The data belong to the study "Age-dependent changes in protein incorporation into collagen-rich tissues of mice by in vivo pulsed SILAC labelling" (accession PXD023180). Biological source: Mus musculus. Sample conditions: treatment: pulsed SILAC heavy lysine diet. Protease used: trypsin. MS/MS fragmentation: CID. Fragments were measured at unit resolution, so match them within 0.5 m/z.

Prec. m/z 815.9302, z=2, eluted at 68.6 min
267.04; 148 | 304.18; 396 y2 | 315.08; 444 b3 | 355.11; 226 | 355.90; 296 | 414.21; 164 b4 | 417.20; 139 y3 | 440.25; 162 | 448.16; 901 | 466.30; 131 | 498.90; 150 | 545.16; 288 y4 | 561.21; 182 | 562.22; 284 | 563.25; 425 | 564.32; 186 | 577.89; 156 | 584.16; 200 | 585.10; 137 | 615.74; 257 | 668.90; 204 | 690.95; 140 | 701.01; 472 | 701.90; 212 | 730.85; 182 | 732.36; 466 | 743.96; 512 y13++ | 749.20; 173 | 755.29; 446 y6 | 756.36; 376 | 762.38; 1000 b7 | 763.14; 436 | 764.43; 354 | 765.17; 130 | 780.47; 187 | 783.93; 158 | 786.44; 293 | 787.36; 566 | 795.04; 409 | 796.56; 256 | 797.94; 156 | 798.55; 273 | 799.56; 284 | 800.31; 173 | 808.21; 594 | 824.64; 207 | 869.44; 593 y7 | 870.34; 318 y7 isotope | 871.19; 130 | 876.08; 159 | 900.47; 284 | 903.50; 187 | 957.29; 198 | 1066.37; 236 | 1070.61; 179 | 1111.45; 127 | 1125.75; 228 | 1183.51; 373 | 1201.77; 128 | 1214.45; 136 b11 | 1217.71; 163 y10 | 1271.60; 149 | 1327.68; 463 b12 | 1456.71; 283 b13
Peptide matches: {"(+43.01)-TIGVSNFNPLQIER": "90%"}
Mods: carbamylation on the N-terminus
Precursor mass error: -1.0 ppm
Bond coverage: 9 of 13
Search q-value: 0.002
Protein match: Aldo-keto reductase family 1 member B1 (Akr1b1, P45376)
Position in protein: 156-169
Protein's organism: Mus musculus
Neutral mass: 1629.846 Da
Residues the ladder does not order: I2-G3, S5-F7, P9-L10